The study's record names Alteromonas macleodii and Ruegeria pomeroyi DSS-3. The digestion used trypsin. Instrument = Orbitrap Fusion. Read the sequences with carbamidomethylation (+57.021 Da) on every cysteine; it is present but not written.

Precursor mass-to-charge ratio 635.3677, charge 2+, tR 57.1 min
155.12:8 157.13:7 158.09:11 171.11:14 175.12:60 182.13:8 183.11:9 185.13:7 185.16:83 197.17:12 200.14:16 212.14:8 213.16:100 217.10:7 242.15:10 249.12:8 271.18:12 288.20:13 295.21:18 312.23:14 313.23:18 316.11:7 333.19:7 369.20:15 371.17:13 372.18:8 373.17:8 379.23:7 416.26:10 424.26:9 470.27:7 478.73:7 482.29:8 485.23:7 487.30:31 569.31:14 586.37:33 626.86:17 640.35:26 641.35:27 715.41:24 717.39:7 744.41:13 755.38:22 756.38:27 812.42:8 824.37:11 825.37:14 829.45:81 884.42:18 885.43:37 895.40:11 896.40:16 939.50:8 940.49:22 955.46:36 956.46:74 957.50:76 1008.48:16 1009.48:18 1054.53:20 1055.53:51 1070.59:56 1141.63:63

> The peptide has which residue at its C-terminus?
That is arginine (R).

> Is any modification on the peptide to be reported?
Negative.

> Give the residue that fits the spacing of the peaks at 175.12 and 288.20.
Difference 113.08, in line with leucine or isoleucine (L/I) (residue mass 113.08).

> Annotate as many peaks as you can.
157.13 = internal AL-28, 158.09 = y1-17, 171.11 = internal VA, 175.12 = y1, 182.13 = b2-18, 183.11 = b2-17, 185.13 = internal AL, 200.14 = b2, 242.15 = internal LQ, 271.18 = y2-17, 288.20 = y2, 295.21 = b3-18, 313.23 = b3, 416.26 = y3, 424.26 = b4-17, 487.30 = y4, 586.37 = y5, 626.86 = prec-17(2+), 715.41 = y6, 812.42 = y7-17, 829.45 = y7, 939.50 = y8-18, 940.49 = y8-17, 1070.59 = y9, 1141.63 = y10

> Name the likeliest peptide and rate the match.
1) KALQNEVAQLR, 99%
Probably mixed in: VLVAEDASLGHR, charge 2, m/z 633.84; its peaks: 213.16 = b2, 312.23 = b3, 369.20 = y3, 482.29 = y4, 569.31 = y5, 640.35 = y6, 755.38 = y7, 884.42 = y8, 955.46 = y9, 1054.53 = y10